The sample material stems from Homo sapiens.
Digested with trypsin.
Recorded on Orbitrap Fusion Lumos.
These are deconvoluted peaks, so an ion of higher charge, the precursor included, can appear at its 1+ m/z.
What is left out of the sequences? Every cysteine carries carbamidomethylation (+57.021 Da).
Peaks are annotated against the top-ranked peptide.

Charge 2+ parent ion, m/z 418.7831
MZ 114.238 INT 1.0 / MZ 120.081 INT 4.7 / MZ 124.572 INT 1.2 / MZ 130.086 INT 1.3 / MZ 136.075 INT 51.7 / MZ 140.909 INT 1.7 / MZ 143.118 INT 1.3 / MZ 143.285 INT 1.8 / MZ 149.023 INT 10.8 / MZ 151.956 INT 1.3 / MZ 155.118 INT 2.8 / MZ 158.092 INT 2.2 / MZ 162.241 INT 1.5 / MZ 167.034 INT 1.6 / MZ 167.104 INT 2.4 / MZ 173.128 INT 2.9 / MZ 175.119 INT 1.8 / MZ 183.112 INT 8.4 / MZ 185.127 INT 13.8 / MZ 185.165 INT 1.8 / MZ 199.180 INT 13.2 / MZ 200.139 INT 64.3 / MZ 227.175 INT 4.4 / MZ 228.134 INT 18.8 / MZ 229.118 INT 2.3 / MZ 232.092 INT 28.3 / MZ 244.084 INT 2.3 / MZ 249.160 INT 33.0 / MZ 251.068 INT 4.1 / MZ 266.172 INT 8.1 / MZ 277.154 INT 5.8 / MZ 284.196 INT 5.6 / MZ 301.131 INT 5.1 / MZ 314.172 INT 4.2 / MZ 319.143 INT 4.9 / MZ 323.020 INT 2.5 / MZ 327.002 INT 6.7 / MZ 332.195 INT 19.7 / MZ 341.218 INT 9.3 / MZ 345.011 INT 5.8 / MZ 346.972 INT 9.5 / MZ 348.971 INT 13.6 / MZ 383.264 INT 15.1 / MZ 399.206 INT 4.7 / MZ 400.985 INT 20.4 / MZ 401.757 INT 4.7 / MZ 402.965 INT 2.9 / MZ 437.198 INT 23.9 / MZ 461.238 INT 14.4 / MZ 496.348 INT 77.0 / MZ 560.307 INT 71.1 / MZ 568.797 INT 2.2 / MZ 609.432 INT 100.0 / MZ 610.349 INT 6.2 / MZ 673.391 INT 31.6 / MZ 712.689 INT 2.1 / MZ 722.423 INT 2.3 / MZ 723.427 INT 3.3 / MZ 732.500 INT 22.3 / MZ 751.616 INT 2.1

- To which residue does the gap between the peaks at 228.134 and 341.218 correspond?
  The two peaks differ by 113.084; this matches leucine or isoleucine (L/I), residue mass 113.084.

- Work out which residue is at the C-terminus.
  Arginine, symbol R.

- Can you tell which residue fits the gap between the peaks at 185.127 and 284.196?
  The two peaks differ by 99.069; this matches valine (V), residue mass 99.068.

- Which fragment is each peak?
  y1 (185.13); a2 (200.14); b2 (228.13); y2 (284.20); b3 (341.22); y3 (383.26); y4 (496.35); y5 (609.43)

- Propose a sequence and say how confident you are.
  NLILVVR[+10.0083]
Assignment confidence: 0.98

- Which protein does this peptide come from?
  Clathrin heavy chain 1 (CLTC, Q00610), residues 831 to 837.

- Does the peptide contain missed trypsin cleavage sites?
  Missed cleavages: none.

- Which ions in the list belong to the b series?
  b2 and b3.